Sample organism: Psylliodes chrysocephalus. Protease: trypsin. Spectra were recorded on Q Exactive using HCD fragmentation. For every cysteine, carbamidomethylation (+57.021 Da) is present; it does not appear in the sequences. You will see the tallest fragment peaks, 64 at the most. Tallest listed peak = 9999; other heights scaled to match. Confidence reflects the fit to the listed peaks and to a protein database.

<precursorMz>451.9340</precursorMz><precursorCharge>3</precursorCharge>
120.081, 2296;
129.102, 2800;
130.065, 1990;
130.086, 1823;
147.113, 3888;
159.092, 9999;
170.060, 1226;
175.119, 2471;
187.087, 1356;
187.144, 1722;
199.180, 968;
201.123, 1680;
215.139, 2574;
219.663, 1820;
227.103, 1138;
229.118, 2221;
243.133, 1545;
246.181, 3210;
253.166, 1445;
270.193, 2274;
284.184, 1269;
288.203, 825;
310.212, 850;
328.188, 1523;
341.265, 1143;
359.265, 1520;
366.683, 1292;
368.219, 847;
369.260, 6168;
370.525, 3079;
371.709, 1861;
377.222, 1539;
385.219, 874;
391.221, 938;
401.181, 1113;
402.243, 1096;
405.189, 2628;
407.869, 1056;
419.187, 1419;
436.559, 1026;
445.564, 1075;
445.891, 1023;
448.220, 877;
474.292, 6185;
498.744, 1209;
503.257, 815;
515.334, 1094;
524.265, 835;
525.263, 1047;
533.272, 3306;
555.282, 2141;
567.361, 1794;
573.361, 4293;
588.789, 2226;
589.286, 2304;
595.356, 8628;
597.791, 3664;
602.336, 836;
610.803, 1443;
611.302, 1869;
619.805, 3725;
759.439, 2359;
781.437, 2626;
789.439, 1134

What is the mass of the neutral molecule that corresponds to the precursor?
The calculation (m/z − 1.00728) × 3 returns 1352.780 Da.

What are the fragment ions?
147.113: y1
246.181: y2
359.265: y3
474.292: y4
573.361: y5
759.439: y6
270.193: b2
369.260: b3
595.356: b5
781.437: b6
391.221: b6²⁺
129.102: y1-H2O
130.086: y1-NH3
371.709: y6-NH3²⁺
253.166: b2-NH3
341.265: a3
567.361: a5
201.123: int DI-CO
227.103: int PE
229.118: int DI
328.188: int VDI
401.181: int WVD
159.092: W immonium

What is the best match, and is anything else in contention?
LRVPEWVDIVK
Confidence: 99%

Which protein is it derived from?
Ribosomal protein S19 (PSYICH_LOCUS6471, A0A9P0CVB8), residues 28 to 38.

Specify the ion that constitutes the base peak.
The ion W immonium gives the peak at m/z 159.092; it corresponds to the immonium ion of tryptophan.

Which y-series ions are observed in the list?
y1, y2, y3, y4, y5 and y6.